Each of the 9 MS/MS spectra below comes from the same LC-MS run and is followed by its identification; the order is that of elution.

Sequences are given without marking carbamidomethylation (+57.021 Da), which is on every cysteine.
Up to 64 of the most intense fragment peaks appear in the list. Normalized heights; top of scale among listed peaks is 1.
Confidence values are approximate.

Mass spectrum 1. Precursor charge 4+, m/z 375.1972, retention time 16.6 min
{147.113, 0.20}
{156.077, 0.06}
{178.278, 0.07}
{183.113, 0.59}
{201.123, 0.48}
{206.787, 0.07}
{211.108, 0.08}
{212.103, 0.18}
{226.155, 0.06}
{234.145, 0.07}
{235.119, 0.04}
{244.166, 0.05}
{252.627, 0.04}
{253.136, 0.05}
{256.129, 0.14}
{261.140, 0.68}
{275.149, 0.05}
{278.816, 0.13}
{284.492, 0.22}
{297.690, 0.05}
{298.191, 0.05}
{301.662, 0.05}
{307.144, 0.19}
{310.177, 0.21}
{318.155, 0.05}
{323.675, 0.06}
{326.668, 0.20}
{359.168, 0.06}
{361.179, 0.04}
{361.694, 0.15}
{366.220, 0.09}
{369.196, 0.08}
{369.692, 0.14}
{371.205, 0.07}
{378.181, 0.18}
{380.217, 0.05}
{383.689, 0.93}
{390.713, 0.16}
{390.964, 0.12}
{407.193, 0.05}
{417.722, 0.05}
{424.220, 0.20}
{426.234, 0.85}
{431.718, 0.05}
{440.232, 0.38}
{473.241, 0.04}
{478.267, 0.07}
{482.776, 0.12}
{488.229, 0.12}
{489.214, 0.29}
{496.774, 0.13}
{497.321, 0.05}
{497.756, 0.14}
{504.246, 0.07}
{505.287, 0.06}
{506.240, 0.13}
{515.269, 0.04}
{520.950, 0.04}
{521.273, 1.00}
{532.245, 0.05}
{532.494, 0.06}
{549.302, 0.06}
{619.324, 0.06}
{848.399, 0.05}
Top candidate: RSDRHNLLQACK (confident)
Calculated monoisotopic mass: 1496.7630 Da
Precursor mass error: -2.2 ppm
Matched intensity: 30%
Identified fragments:
- 383.69: b6++
- 440.23: b7++
- 489.21: y4-NH3+
- 326.67: b5++
- 147.11: y1+
- 307.14: y2+
- 378.18: y3+
- 256.13: b6+++
- 506.24: y4+
- 496.77: b8++
- 488.23: y4-H2O+
- 619.32: y5+
- 359.17: b3+
- 318.16: b5-NH3++
- 431.72: b7-NH3++
- 515.27: b4+

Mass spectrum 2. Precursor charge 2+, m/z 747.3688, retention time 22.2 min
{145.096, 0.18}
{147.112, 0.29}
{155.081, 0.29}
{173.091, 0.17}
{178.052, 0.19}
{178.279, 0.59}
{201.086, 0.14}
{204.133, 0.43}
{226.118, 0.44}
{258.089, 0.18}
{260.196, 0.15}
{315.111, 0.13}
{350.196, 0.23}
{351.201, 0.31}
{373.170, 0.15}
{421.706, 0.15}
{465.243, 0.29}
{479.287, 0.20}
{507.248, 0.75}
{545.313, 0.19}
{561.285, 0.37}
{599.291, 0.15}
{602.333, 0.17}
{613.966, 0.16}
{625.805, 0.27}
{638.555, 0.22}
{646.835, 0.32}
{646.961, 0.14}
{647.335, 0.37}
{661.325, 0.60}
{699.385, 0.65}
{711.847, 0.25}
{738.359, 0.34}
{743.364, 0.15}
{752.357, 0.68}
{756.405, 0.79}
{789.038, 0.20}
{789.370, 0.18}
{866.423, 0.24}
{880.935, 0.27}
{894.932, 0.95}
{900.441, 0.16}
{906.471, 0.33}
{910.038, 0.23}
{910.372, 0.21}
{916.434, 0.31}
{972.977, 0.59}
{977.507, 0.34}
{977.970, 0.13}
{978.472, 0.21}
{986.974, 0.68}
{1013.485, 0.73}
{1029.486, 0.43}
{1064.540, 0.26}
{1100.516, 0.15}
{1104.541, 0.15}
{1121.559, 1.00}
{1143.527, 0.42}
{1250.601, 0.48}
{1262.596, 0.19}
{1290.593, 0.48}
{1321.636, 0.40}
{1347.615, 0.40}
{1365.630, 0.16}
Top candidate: ATAEGSAGRVENFGK (confident)
Calculated monoisotopic mass: 1492.7270 Da
Precursor mass error: -2.7 ppm
Matched intensity: 45%
Identified fragments:
- 1121.56: y11+
- 661.33: y13++
- 1250.60: y12+
- 1290.59: b13+
- 226.12: b3-H2O+
- 204.13: y2+
- 1029.49: b11+
- 1143.53: b12+
- 1321.64: y13+
- 1347.62: b14+
- 561.29: y11++
- 977.51: y9+
- 738.36: parent-H2O++
- 906.47: y8+
- 351.20: y3+
- 147.11: y1+
- 155.08: b2-H2O+
- 465.24: y4+
- 625.81: y12++
- 1064.54: y10+
- 711.85: y14++
- 1262.60: a13+
- 145.10: a2+
- 173.09: b2+
- 900.44: b10+
- 373.17: b4+
- 1104.54: y11-NH3+
- 201.09: internal AE

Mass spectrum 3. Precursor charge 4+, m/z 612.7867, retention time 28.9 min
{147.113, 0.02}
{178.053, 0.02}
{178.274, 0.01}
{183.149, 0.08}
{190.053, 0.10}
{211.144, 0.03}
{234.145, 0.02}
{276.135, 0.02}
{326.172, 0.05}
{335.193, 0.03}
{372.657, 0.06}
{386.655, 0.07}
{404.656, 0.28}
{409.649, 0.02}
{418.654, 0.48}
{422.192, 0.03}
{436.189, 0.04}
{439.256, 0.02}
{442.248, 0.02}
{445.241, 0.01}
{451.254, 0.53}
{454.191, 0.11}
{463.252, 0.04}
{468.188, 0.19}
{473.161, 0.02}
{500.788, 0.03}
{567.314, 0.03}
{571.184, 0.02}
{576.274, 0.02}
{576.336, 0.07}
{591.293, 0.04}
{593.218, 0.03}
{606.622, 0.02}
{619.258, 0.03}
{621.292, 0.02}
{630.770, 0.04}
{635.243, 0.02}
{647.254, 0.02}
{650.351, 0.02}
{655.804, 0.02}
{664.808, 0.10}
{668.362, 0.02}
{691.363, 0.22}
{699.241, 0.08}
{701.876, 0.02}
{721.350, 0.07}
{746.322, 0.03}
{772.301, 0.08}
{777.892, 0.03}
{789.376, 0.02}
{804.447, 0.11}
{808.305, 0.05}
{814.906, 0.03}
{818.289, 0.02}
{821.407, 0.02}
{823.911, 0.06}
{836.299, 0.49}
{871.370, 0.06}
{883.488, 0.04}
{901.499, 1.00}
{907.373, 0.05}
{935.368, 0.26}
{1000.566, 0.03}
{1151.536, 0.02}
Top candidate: FQSENNSSLISLDSHSSETTHK (probable)
Calculated monoisotopic mass: 2447.1201 Da
Precursor mass error: -1.0 ppm
Matched intensity: 6%
Identified fragments:
- 664.81: y12++
- 721.35: y13++
- 777.89: y14++
- 821.41: y15++
- 147.11: y1+
- 655.80: y12-H2O++
- 789.38: y7+
- 621.29: y11++
- 276.14: b2+

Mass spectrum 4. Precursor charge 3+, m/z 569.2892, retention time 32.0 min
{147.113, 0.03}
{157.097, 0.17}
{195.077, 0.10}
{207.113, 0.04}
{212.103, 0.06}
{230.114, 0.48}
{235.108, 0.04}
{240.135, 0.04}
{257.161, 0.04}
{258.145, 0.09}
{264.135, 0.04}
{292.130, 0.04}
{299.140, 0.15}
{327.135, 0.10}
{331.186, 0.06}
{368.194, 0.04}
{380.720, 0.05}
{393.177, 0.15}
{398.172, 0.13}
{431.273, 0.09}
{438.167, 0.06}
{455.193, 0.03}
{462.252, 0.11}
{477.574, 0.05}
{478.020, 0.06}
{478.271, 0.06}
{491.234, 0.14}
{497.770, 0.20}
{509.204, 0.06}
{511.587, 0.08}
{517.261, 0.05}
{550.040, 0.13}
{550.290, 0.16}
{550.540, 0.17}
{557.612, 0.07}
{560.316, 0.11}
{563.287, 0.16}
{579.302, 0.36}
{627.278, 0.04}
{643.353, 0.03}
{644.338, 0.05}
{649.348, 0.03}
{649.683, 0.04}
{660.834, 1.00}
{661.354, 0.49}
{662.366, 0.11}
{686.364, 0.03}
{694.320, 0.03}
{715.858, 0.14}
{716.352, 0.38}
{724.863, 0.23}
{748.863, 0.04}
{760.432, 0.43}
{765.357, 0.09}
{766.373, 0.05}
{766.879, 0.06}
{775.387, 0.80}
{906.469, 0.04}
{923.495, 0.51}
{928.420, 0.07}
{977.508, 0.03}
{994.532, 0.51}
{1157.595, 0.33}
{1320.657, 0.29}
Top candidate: GVTQYYAYVTERQK (confident)
Calculated monoisotopic mass: 1704.8471 Da
Precursor mass error: -0.8 ppm
Matched intensity: 80%
Identified fragments:
- 660.83: y10++
- 775.39: y12++
- 994.53: y8+
- 923.50: y7+
- 230.11: internal TQ
- 760.43: y6+
- 716.35: b12++
- 579.30: y9++
- 1157.60: y9+
- 1320.66: y10+
- 724.86: y11++
- 497.77: y8++
- 157.10: b2+
- 563.29: parent-H2O+++
- 393.18: internal TQY
- 299.14: internal YY-CO
- 715.86: y11-H2O++
- 398.17: internal YYA
- 560.32: y4+
- 462.25: y7++
- 327.14: internal YY
- 765.36: b7-H2O+
- 258.15: b3+
- 431.27: y3+
- 928.42: b8-H2O+
- 331.19: y5++
- 212.10: internal TQ-H2O
- 766.88: y12-NH3++
- 380.72: y6++
- 644.34: y5-NH3+
- 517.26: y12+++
- 257.16: y2-H2O+
- 264.14: internal QY-CO
- 240.14: b3-H2O+
- 235.11: internal YA
- 292.13: internal QY
- 207.11: internal YA-CO
- 906.47: y7-NH3+
- 368.19: b4-H2O+
- 455.19: internal QYY
- 147.11: y1+
- 977.51: y8-NH3+
- 643.35: y5-H2O+
- 694.32: b6-H2O+

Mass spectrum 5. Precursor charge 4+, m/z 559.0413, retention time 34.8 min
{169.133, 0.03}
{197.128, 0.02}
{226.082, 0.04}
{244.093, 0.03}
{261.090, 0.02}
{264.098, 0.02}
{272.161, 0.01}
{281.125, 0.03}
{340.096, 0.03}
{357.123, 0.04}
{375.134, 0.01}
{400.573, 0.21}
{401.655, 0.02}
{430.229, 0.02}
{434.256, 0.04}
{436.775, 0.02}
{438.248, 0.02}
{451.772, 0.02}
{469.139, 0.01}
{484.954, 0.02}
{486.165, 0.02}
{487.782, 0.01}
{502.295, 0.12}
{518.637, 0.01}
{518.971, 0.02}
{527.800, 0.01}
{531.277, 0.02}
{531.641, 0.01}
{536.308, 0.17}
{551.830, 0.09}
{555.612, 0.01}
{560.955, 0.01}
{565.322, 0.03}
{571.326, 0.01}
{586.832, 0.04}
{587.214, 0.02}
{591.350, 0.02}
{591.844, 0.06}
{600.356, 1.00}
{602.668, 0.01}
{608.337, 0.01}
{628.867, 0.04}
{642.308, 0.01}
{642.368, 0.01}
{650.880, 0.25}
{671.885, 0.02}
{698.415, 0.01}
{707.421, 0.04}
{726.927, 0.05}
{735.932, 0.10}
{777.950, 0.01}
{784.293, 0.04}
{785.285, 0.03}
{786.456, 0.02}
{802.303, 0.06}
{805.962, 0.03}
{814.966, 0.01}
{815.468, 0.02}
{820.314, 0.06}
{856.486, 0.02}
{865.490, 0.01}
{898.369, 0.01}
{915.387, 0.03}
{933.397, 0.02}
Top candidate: ENMETGTGLTPVMTQALRRK (confident)
Calculated monoisotopic mass: 2232.1355 Da
Precursor mass error: +0.3 ppm
Matched intensity: 78%
Identified fragments:
- 600.36: y10++
- 650.88: y11++
- 400.57: y10+++
- 502.30: y8++
- 735.93: y13++
- 551.83: y9++
- 802.30: b8-H2O+
- 591.84: y10-NH3++
- 820.31: b8+
- 726.93: y13-H2O++
- 434.26: y11+++
- 707.42: y12++
- 357.12: b3-H2O+
- 226.08: b2-H2O+
- 169.13: internal PV-CO
- 244.09: b2+
- 915.39: b9-H2O+
- 805.96: y15-H2O++
- 261.09: internal ME
- 933.40: b9+
- 856.49: y16-H2O++
- 486.17: b4-H2O+
- 587.21: b5-H2O+
- 436.78: y7++
- 197.13: internal PV
- 815.47: y15++ iso1
- 591.35: y10-H2O++
- 786.46: y14++
- 814.97: y15++
- 272.16: internal TGL
- 375.13: b3+
- 642.37: y11-NH3++
- 777.95: y14-NH3++
- 865.49: y16++
- 698.42: y12-H2O++

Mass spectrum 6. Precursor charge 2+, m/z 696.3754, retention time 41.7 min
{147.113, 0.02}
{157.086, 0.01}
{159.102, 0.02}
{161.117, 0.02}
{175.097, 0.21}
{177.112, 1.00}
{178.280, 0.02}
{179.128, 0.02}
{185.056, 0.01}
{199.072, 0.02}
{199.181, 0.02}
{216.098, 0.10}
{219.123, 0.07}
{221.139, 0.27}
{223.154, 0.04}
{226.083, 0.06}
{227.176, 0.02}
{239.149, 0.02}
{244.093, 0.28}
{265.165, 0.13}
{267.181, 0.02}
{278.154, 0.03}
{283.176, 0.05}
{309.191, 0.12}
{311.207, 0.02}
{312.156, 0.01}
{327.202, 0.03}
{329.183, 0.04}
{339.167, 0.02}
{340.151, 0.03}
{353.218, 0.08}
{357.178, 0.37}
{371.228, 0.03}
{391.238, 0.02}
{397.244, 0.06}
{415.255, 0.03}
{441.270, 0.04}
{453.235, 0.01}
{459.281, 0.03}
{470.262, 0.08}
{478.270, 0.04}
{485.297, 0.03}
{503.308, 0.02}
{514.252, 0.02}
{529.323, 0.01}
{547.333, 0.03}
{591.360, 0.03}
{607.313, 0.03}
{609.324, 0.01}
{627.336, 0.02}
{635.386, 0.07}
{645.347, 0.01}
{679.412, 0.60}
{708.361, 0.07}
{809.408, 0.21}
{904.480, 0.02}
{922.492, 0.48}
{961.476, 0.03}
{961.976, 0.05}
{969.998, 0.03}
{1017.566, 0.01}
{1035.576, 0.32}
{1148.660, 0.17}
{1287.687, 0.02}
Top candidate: NELILTTESIMK (confident)
Calculated monoisotopic mass: 1390.7378 Da
Precursor mass error: -1.1 ppm
Matched intensity: 42%
Identified fragments:
- 922.49: y8+
- 357.18: b3+
- 1035.58: y9+
- 244.09: b2+
- 809.41: y7+
- 1148.66: y10+
- 216.10: a2+
- 470.26: b4+
- 708.36: y6+
- 226.08: b2-H2O+
- 478.27: y4+
- 329.18: a3+
- 340.15: b3-NH3+
- 278.15: y2+
- 607.31: y5+
- 199.18: internal LI-CO
- 904.48: y8-H2O+
- 147.11: y1+
- 339.17: b3-H2O+
- 227.18: internal LI
- 391.24: y3+
- 1017.57: y9-H2O+
- 453.24: b4-NH3+

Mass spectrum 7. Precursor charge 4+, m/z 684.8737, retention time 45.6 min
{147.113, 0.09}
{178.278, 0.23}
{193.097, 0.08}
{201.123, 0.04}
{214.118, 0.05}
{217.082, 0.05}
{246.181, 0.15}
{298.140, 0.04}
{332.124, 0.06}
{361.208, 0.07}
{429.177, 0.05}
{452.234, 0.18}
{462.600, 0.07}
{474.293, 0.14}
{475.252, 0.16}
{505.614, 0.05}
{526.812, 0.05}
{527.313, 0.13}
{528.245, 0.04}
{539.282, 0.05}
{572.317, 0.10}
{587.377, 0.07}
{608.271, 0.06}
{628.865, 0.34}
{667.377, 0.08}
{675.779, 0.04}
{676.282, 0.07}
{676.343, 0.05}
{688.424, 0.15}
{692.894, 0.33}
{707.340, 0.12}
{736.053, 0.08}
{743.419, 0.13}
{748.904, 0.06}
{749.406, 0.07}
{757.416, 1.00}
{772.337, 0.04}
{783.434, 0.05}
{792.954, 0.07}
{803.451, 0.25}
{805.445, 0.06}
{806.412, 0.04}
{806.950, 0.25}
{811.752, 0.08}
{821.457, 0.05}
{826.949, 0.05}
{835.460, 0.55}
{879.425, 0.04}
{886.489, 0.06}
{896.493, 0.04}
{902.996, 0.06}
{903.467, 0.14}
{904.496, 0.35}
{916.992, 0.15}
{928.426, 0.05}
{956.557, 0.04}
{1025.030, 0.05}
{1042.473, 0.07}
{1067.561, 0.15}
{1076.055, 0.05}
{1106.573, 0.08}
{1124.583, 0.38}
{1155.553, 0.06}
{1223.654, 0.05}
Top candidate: QGRQLLRQYLQEVGYTDTILDVK (confident)
Calculated monoisotopic mass: 2735.4606 Da
Precursor mass error: +1.8 ppm
Matched intensity: 66%
Identified fragments:
- 757.42: b12++
- 835.46: b14++
- 1124.58: y10+
- 904.50: y8+
- 628.87: b10++
- 692.89: b11++
- 803.45: y7+
- 806.95: b13++
- 452.23: b4-H2O+
- 916.99: b15++
- 246.18: y2+
- 1067.56: y9+
- 688.42: y6+
- 474.29: y4+
- 572.32: b9++
- 147.11: y1+
- 1106.57: y10-H2O+
- 587.38: y5+
- 361.21: y3+
- 749.41: b12-NH3++ iso1
- 886.49: y8-H2O+
- 748.90: b12-NH3++
- 1025.03: b17++
- 1223.65: y11+
- 826.95: b14-NH3++
- 217.08: internal TD

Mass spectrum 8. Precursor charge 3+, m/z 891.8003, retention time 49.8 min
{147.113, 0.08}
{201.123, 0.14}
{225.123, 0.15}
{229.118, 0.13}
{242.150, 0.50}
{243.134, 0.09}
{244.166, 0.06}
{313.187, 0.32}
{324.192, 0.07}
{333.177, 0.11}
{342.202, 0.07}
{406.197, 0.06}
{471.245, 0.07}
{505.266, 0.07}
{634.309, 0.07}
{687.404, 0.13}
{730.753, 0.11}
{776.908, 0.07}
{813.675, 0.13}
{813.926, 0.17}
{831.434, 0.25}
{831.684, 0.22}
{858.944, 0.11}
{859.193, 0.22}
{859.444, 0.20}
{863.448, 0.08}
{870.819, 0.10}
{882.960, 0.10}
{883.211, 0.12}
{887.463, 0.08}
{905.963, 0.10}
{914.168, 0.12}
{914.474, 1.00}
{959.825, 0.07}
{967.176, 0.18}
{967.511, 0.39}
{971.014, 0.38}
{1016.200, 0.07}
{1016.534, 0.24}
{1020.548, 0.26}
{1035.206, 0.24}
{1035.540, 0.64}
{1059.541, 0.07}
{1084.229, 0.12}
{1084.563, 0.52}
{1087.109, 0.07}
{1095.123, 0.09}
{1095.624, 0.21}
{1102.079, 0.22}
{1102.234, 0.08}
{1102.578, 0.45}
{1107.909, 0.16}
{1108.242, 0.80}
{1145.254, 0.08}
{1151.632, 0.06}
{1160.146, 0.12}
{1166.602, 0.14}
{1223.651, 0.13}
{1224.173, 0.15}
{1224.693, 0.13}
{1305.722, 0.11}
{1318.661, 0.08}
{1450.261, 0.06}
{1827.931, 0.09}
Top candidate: EVLEYVIPELSIQCLRQASNSPK (probable)
Calculated monoisotopic mass: 2672.3844 Da
Precursor mass error: -2.0 ppm
Matched intensity: 33%
Identified fragments:
- 914.47: y16++
- 1102.58: y19++ iso1
- 971.01: y17++
- 313.19: y3-H2O+
- 1020.55: y18++
- 1102.08: y19++
- 201.12: a2+
- 1166.60: y20++
- 229.12: b2+
- 905.96: y16-NH3++
- 1827.93: y16+
- 887.46: y8+
- 147.11: y1+
- 324.19: b3-H2O+
- 471.25: b4+
- 505.27: internal VLEY
- 342.20: b3+
- 634.31: b5+
- 244.17: y2+
- 406.20: internal LEY

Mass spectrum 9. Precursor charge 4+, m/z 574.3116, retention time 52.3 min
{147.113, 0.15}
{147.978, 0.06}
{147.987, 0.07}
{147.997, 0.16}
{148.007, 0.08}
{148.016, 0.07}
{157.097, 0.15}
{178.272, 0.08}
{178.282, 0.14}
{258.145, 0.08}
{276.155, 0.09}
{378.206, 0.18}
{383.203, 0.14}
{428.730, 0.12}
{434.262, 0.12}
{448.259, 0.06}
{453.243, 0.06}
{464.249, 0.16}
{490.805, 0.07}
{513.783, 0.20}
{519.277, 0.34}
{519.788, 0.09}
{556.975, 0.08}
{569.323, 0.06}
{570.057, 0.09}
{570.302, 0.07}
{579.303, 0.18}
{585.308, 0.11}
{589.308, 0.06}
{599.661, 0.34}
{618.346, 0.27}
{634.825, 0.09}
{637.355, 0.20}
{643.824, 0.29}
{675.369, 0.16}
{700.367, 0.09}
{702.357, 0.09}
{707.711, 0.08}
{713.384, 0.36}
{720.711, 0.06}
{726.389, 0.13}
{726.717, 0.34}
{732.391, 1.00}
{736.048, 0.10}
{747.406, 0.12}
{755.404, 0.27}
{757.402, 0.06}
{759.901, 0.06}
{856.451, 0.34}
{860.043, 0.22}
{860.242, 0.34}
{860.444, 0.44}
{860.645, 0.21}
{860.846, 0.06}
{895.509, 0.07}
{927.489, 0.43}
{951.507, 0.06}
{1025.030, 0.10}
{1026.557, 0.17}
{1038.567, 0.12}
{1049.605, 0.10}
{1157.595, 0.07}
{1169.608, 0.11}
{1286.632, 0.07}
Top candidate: VGNNLQRLLEMVATHVGSVEK (confident)
Calculated monoisotopic mass: 2293.2212 Da
Precursor mass error: -1.7 ppm
Matched intensity: 61%
Identified fragments:
- 732.39: y20+++
- 927.49: y9+
- 713.38: y19+++
- 599.66: y16+++
- 856.45: y8+
- 519.28: y5+
- 643.82: y12++
- 755.40: y7+
- 618.35: y6+
- 513.78: y10++
- 637.36: y17+++
- 378.21: y7++
- 579.30: y11++
- 1026.56: y10+
- 675.37: y18+++
- 464.25: y9++
- 147.11: y1+
- 157.10: b2+
- 383.20: b7-NH3++
- 428.73: y8++
- 276.16: y2+
- 700.37: y13++
- 570.06: parent-NH3++++
- 556.98: y15+++
- 258.15: y2-H2O+
- 570.30: y11-H2O++
- 1157.60: y11+
- 895.51: b8+
- 1286.63: y12+
- 448.26: b8++
- 569.32: b10++
- 951.51: b18-H2O++

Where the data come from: The study's record names Homo sapiens and Mus musculus. The study asks how the dioxygenase JMJD5 acts on its targets and identifies arginine hydroxylation of ISY1, which then inhibits PRMT6. These runs analyse ISY1 in the presence of wild-type or catalytically dead JMJD5, in triplicate, presumably to detect the JMJD5-dependent hydroxylation. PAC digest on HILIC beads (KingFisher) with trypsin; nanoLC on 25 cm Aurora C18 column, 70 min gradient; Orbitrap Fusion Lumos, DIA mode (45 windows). Sample details: genotype: JMJD5 catalytically dead mutant. Peptides were produced with trypsin as the protease. Setup: Orbitrap Fusion Lumos, HCD.